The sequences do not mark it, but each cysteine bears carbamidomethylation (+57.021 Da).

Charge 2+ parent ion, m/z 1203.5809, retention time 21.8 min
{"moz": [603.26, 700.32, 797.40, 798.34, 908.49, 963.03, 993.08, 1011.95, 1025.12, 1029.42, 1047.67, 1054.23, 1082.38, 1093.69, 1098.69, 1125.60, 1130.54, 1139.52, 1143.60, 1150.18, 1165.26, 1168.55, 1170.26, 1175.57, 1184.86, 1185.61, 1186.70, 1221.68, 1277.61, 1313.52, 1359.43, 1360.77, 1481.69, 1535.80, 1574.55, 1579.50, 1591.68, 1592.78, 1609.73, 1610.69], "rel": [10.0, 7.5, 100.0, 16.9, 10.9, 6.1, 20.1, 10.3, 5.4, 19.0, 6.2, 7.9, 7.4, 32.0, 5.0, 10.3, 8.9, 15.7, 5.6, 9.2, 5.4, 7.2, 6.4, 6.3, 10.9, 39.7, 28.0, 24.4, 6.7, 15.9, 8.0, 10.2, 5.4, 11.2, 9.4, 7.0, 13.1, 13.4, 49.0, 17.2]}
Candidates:
- GVSGGGGGAAAEAQDQPAQPPPPPHR - fairly confident, 90%
Modifications: none
Protein: Uncharacterized protein (CHLRE_06g291050v5, A0A2K3DQ94)
Organism: Chlamydomonas reinhardtii
Order not fixed by the main ion series: G6-E12, A13-D15, P17-A18, P22-R26
Fragment ions: 603.26 is y5+ | 700.32 is y6+ | 797.40 is y7+ | 798.34 is y7+ isotope | 908.49 is y8-NH3+ | 1025.12 is y21++ | 1082.38 is y23++ | 1093.69 is y10+ | 1125.60 is y24++ | 1168.55 is b15-NH3+ | 1175.57 is y25++ | 1185.61 is b15+ | 1186.70 is b15+ isotope | 1221.68 is y11+ | 1313.52 is b16+ | 1481.69 is b18+ | 1535.80 is y14+ | 1591.68 is b19-H2O+ | 1609.73 is b19+ | 1610.69 is b19+ isotope

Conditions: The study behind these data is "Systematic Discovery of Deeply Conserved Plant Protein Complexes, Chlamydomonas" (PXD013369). The specimen is from Chlamydomonas reinhardtii. Proteolysis was carried out with trypsin. The experiment used CID for fragmentation. Fragment tolerance: 0.5 m/z.